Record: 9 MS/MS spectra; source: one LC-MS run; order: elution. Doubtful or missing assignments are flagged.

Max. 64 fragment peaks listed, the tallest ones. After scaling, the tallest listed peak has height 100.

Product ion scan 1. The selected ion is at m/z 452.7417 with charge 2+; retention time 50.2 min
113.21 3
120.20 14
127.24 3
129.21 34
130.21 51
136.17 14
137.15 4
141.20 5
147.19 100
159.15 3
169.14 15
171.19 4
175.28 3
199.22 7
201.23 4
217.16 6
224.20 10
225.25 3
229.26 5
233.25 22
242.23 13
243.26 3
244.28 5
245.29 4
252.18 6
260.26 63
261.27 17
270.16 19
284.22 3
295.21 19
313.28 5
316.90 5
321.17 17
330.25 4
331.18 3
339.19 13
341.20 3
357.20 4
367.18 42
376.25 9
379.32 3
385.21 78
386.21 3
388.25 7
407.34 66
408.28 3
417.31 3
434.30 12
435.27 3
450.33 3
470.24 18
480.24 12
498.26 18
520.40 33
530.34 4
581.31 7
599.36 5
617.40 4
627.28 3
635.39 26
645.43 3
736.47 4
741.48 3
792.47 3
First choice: E[Dehydrated]GTDLFLK, 40%; or EGT[Dehydrated]DLFLK, 40%
The peaks do not settle the modification site.
Neutral mass: 903.469 Da
Annotated peaks for the leading candidate: [(147.19, "y1+"), (260.26, "y2+"), (407.34, "y3+"), (520.40, "y4+"), (635.39, "y5+"), (736.47, "y6+"), (169.14, "b2+"), (270.16, "b3+"), (385.21, "b4+"), (498.26, "b5+"), (645.43, "b6+"), (129.21, "y1-H2O+"), (252.18, "b3-H2O+"), (367.18, "b4-H2O+"), (480.24, "b5-H2O+"), (627.28, "b6-H2O+"), (141.20, "a2+"), (357.20, "a4+"), (470.24, "a5+"), (242.23, "y2-H2O+ or a3+"), (120.20, "Imm-F"), (386.21, "b4+ isotope"), (408.28, "y3+ isotope")]

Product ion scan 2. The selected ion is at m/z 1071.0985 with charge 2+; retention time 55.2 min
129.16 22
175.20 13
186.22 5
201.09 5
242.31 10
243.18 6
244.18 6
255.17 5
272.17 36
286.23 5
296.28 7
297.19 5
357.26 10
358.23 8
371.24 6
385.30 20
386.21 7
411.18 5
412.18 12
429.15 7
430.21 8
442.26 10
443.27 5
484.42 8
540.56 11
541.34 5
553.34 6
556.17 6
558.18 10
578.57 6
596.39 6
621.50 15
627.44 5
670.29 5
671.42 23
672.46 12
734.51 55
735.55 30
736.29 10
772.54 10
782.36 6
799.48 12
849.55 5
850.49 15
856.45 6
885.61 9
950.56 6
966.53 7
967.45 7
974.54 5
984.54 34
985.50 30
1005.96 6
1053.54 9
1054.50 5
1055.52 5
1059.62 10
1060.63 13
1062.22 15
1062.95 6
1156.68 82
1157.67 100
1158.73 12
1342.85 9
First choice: IKEANDQGKPPLDIHVLPR picked at isotope +1, 65%; or LKEANDQGKPPLDIHVLPR picked at isotope +1, 35%
The I/L forms fit the peaks equally well.
Neutral mass: 2140.182 Da (M+1 peak)
Annotated peaks for the leading candidate: [(175.20, "y1+"), (272.17, "y2+"), (385.30, "y3+"), (484.42, "y4+"), (621.50, "y5+"), (734.51, "y6+"), (849.55, "y7+"), (1059.62, "y9+"), (1156.68, "y10+"), (885.61, "y16++"), (242.31, "b2+"), (371.24, "b3+"), (442.26, "b4+"), (671.42, "b6+"), (799.48, "b7+"), (856.45, "b8+"), (984.54, "b9+"), (255.17, "y2-NH3+"), (782.36, "b7-NH3+"), (966.53, "b9-H2O+"), (386.21, "y3+ isotope"), (672.46, "b6+ isotope"), (735.55, "y6+ isotope")]

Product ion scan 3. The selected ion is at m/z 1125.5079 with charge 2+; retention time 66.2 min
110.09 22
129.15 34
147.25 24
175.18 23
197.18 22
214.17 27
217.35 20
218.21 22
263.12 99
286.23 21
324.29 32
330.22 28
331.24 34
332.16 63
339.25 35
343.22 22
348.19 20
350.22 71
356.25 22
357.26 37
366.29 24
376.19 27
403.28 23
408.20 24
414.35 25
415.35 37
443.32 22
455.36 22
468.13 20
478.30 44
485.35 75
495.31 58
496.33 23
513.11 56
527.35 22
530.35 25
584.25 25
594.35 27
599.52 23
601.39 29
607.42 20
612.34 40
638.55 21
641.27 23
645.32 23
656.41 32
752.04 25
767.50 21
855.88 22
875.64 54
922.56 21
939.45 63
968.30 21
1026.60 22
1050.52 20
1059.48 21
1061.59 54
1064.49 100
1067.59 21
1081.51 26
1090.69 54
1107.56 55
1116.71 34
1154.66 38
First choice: M[Oxidation]DSYVDQLQSQGGSMIM[Dioxidation]LAK, 80%; or M[Oxidation]DSYVDQLQSQGGSM[Dioxidation]IMLAK, 10%
The peaks do not settle the modification site.
Neutral mass: 2249.001 Da
Annotated peaks for the leading candidate: [(147.25, "y1+"), (218.21, "y2+"), (331.24, "y3+"), (607.42, "y5+"), (939.45, "y9+"), (1067.59, "y10+"), (1154.66, "y11+"), (263.12, "b2+"), (350.22, "b3+"), (513.11, "b4+"), (612.34, "b5+"), (968.30, "b8+"), (129.15, "y1-H2O+"), (922.56, "y9-NH3+"), (1050.52, "y10-NH3+"), (332.16, "b3-H2O+"), (495.31, "b4-H2O+"), (594.35, "b5-H2O+"), (584.25, "a5+"), (1116.71, "parent-H2O++"), (496.33, "b4-H2O+ isotope")]

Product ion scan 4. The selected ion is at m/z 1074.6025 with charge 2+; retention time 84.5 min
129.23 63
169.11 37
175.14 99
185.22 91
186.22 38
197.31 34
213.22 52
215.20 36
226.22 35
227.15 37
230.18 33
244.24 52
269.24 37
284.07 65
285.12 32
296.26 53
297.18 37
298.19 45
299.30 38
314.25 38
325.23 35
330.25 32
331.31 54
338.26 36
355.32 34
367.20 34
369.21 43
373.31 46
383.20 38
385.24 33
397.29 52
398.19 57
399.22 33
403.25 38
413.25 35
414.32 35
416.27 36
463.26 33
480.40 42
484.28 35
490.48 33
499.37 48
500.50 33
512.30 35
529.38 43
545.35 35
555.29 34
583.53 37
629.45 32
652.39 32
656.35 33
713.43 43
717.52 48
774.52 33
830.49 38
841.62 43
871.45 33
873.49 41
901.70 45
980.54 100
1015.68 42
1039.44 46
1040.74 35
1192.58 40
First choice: unidentified
Neutral mass: 2147.190 Da

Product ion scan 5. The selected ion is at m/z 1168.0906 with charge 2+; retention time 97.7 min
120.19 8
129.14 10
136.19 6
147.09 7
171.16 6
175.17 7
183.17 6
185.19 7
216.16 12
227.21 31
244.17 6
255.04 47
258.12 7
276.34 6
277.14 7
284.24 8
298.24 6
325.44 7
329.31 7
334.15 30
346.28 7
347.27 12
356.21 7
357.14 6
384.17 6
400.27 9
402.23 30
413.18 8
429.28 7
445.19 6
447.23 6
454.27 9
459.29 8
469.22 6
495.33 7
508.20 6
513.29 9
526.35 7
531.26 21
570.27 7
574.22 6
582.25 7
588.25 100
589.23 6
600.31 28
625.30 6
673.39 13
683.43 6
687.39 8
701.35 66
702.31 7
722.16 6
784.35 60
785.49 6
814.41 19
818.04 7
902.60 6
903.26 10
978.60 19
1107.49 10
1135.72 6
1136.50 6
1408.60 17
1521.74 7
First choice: [Delta:H(2)C(2)]-DLFEGLLISDVEGHPSPGVAEK, 90%
Mods: an acetaldehyde adduct on the N-terminus | Matched intensity: 72% | Neutral mass: 2334.167 Da
Annotated peaks: [(147.09, "y1+"), (347.27, "y3+"), (600.31, "y6+"), (687.39, "y7+"), (784.35, "y8+"), (978.60, "y10+"), (1107.49, "y11+"), (1408.60, "y14+"), (1521.74, "y15+"), (818.04, "y16++"), (903.26, "y18++"), (255.04, "b2+"), (402.23, "b3+"), (531.26, "b4+"), (588.25, "b5+"), (701.35, "b6+"), (814.41, "b7+"), (129.14, "y1-H2O+"), (258.12, "y2-H2O+"), (329.31, "y3-H2O+"), (429.28, "y4-NH3+"), (582.25, "y6-H2O+"), (384.17, "b3-H2O+"), (513.29, "b4-H2O+"), (570.27, "b5-H2O+"), (683.43, "b6-H2O+"), (227.21, "a2+"), (673.39, "a6+"), (120.19, "Imm-F"), (589.23, "b5+ isotope"), (702.31, "b6+ isotope"), (785.49, "y8+ isotope")]

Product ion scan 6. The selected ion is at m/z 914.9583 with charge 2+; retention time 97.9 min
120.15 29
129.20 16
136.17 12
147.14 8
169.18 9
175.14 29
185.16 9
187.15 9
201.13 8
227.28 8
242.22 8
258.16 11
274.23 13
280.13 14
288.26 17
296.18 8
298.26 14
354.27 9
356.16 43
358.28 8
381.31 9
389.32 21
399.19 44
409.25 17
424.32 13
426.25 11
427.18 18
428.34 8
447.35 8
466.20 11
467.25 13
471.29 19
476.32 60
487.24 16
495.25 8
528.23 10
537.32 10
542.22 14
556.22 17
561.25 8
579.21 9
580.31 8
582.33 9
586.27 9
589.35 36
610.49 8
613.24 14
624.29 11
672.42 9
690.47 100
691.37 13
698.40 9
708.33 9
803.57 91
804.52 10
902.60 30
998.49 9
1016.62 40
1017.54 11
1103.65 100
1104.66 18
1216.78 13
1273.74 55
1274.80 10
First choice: FC[Trioxidation]GAEGLSNVITLSTLR, 85%
Mods: trioxidation on C2 | Chemical formula: C77H129N21O28S | Matched intensity: 68% | Neutral mass: 1827.902 Da
Annotated peaks: [(175.14, "y1+"), (288.26, "y2+"), (389.32, "y3+"), (476.32, "y4+"), (589.35, "y5+"), (690.47, "y6+"), (803.57, "y7+"), (902.60, "y8+"), (1016.62, "y9+"), (1103.65, "y10+"), (1216.78, "y11+"), (1273.74, "y12+"), (356.16, "b3+"), (427.18, "b4+"), (556.22, "b5+"), (613.24, "b6+"), (672.42, "y6-H2O+"), (409.25, "b4-H2O+"), (708.33, "b7-H2O+"), (399.19, "a4+"), (528.23, "a5+"), (698.40, "a7+"), (998.49, "a10+"), (691.37, "y6+ isotope"), (804.52, "y7+ isotope"), (1017.54, "y9+ isotope"), (1104.66, "y10+ isotope"), (1274.80, "y12+ isotope")]

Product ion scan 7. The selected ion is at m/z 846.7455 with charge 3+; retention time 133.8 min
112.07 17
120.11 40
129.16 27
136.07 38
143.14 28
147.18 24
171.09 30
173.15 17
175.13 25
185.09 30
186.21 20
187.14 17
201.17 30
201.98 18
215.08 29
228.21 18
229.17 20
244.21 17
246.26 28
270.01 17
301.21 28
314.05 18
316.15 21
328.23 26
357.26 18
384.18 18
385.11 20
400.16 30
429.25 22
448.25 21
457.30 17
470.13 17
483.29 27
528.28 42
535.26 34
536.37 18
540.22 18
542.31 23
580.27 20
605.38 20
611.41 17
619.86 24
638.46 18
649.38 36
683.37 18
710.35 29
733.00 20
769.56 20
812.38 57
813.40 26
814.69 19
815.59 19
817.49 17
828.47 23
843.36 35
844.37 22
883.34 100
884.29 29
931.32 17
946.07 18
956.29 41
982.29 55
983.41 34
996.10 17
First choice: VANDQSIDLVVDAN[Deamidated]TVAYNSSDVK, 80%; or VANDQSIDLVVDANTVAYNSSDVK picked at isotope +1, 5%
Neutral mass: 2537.215 Da
Annotated peaks for the leading candidate: [(147.18, "y1+"), (246.26, "y2+"), (448.25, "y4+"), (535.26, "y5+"), (649.38, "y6+"), (812.38, "y7+"), (883.34, "y8+"), (982.29, "y9+"), (542.31, "y10++"), (171.09, "b2+"), (400.16, "b4+"), (528.28, "b5+"), (843.36, "b8+"), (956.29, "b9+"), (828.47, "b16++"), (129.16, "y1-H2O+"), (228.21, "y2-H2O+"), (229.17, "y2-NH3+"), (710.35, "b7-H2O+"), (143.14, "a2+ or b3++"), (136.07, "Imm-Y"), (813.40, "y7+ isotope"), (844.37, "b8+ isotope"), (884.29, "y8+ isotope"), (983.41, "y9+ isotope")]

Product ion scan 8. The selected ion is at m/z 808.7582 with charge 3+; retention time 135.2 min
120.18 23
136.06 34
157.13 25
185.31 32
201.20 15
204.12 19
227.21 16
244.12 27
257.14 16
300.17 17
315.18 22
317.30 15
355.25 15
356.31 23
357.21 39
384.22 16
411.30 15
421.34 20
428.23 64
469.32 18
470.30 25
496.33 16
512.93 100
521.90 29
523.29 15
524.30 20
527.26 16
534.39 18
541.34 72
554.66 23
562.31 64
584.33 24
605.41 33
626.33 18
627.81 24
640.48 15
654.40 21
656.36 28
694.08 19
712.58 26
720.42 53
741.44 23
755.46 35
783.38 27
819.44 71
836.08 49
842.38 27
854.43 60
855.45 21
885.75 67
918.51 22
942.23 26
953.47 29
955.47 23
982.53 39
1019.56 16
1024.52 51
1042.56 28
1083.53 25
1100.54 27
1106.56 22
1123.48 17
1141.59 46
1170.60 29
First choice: [Delta:H(2)C(2)]-KGETLADTISVISTYVDAIVM[Oxidation]R, 30%
Neutral mass: 2423.253 Da
Annotated peaks: [(421.34, "y3+"), (534.39, "y4+"), (605.41, "y5+"), (720.42, "y6+"), (819.44, "y7+"), (982.53, "y8+"), (1083.53, "y9+"), (1170.60, "y10+"), (626.33, "b6+"), (741.44, "b7+"), (955.47, "b9+"), (521.90, "b10++"), (1141.59, "b11+"), (627.81, "b12++"), (157.13, "y1-H2O+"), (1024.52, "b10-H2O+"), (562.31, "b11-H2O++"), (842.38, "b8+ or y15++"), (1042.56, "b10+ or y19++"), (136.06, "Imm-Y")]

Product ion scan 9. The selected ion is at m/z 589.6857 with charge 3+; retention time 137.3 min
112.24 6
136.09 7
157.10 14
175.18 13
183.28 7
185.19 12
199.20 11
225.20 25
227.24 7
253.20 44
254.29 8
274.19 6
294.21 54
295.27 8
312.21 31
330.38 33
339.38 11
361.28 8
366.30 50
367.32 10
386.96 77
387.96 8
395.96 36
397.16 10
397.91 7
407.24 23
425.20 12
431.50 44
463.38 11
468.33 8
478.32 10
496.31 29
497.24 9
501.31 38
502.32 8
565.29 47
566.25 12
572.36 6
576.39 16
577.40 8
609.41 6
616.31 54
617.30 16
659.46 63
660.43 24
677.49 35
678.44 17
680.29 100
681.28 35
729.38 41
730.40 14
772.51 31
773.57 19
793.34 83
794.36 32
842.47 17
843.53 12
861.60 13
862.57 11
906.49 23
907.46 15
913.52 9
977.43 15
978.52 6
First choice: [Delta:H(2)C(2)]-ILLPLTLAILDGM[Oxidation]SVR, 85%
Mods: an acetaldehyde adduct on the N-terminus and oxidation on M13 | Matched intensity: 57% | Neutral mass: 1766.035 Da
Annotated peaks: [(175.18, "y1+"), (274.19, "y2+"), (361.28, "y3+"), (565.29, "y5+"), (680.29, "y6+"), (793.34, "y7+"), (906.49, "y8+"), (977.43, "y9+"), (253.20, "b2+"), (366.30, "b3+"), (463.38, "b4+"), (576.39, "b5+"), (677.49, "b6+"), (339.38, "b6++"), (861.60, "b8+"), (431.50, "b8++"), (157.10, "y1-H2O+"), (659.46, "b6-H2O+"), (772.51, "b7-H2O+"), (112.24, "a1+"), (225.20, "a2+"), (367.32, "b3+ isotope"), (566.25, "y5+ isotope"), (577.40, "b5+ isotope"), (660.43, "b6-H2O+ isotope"), (678.44, "b6+ isotope"), (681.28, "y6+ isotope"), (773.57, "b7-H2O+ isotope"), (794.36, "y7+ isotope"), (907.46, "y8+ isotope"), (978.52, "y9+ isotope")]

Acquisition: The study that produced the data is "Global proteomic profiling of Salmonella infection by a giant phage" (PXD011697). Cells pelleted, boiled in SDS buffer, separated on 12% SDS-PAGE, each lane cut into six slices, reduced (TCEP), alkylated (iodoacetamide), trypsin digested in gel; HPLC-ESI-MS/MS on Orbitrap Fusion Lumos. The digesting enzyme was trypsin. Spectra from Orbitrap Fusion Lumos. The fragment scans are low resolution (about ±0.5 m/z).